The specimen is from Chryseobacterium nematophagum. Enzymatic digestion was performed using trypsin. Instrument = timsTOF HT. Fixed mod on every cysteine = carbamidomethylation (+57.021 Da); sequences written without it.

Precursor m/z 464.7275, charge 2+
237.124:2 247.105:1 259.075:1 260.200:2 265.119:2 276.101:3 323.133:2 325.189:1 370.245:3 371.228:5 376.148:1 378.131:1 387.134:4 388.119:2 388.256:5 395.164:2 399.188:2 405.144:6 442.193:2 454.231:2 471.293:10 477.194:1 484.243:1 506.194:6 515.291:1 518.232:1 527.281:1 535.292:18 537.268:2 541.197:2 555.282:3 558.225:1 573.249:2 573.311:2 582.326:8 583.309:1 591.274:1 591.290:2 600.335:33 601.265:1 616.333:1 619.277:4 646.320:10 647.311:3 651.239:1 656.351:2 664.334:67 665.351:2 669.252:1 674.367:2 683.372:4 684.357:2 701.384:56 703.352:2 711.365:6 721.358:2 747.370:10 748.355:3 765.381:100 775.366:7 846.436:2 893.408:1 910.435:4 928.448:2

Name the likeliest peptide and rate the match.
#1 YTEM(+15.99)QLK (99%)

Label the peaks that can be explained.
| m/z | ion |
|---|---|
| 237.12 | a2+ |
| 247.11 | b2-H2O+ |
| 260.20 | y2+ |
| 265.12 | b2+ |
| 276.10 | internal M(+15.99)Q |
| 370.25 | y3-H2O+ |
| 371.23 | y3-NH3+ |
| 376.15 | b3-H2O+ |
| 378.13 | internal TEM(+15.99) |
| 387.13 | internal EM(+15.99)Q-H2O |
| 388.26 | y3+ |
| 405.14 | internal EM(+15.99)Q |
| 471.29 | y4-CH4SO+ |
| 506.19 | internal TEM(+15.99)Q |
| 518.23 | internal EM(+15.99)QL |
| 535.29 | y4+ |
| 541.20 | b4+ |
| 600.34 | y5-CH4SO+ |
| 646.32 | y5-H2O+ |
| 647.31 | y5-NH3+ |
| 651.24 | b5-H2O+ |
| 664.33 | y5+ |
| 669.25 | b5+ |
| 701.38 | y6-CH4SO+ |
| 747.37 | y6-H2O+ |
| 748.36 | y6-NH3+ |
| 765.38 | y6+ |
| 928.45 | prec+ |

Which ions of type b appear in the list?
b2, b4 and b5.